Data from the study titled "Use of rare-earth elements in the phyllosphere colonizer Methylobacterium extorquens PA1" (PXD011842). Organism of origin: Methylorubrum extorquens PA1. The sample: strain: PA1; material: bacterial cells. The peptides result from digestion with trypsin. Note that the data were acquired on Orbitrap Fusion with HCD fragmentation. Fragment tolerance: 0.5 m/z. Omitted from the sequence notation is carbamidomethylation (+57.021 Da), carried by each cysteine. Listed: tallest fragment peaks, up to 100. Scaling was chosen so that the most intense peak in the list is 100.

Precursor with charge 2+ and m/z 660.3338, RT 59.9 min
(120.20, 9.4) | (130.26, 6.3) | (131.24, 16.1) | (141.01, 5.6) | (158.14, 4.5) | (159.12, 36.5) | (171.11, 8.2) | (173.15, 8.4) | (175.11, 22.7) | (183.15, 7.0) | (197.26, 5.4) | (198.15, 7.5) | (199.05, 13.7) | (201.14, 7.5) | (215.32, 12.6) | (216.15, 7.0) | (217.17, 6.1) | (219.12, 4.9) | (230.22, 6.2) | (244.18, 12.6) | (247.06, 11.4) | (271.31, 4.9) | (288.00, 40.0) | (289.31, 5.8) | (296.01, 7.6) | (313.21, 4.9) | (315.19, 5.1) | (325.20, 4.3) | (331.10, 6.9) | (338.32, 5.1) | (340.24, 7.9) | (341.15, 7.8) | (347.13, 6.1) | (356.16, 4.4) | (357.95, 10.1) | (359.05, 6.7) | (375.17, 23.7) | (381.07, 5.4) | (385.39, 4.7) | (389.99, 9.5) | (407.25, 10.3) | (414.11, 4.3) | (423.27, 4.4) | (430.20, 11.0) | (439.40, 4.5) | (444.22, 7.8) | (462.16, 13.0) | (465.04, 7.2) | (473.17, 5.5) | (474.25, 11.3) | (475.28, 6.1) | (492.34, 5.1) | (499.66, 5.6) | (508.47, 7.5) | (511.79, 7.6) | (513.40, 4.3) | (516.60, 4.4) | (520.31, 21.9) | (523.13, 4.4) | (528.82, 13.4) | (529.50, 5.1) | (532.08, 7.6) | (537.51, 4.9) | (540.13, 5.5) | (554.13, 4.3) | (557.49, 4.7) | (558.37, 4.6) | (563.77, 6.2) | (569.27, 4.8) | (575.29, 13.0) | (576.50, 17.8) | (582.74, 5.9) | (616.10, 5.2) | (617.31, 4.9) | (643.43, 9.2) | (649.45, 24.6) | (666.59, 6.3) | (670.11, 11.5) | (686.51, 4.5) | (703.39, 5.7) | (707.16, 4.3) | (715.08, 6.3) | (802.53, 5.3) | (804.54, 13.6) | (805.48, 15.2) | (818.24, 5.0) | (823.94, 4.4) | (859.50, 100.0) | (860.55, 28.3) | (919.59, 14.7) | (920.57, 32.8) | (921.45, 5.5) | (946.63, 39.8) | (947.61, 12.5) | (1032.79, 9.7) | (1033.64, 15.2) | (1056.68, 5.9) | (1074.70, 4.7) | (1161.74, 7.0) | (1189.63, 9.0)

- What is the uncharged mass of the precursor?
  1318.653 Da. Working: subtract the proton mass 1.00728 from the m/z, then multiply by 2.

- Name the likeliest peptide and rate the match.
  1. SAELDTQTWLR 0.99

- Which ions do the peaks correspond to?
  m/z 131.24: a2+
m/z 141.01: b2-H2O+
m/z 158.14: y1-NH3+
m/z 175.11: y1+
m/z 288.00: b3+ or y2+
m/z 474.25: y3+
m/z 575.29: y4+
m/z 703.39: y5+
m/z 804.54: y6+
m/z 919.59: y7+

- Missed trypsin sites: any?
  Zero.

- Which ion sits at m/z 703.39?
  m/z 703.39 represents y5+, namely the last 5 residues (QTWLR), charge 1+.

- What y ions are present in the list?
  y1, y3, y4, y5, y6 and y7.

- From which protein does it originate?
  PqqA peptide cyclase (pqqE, A9W3R0), residues 45 to 55.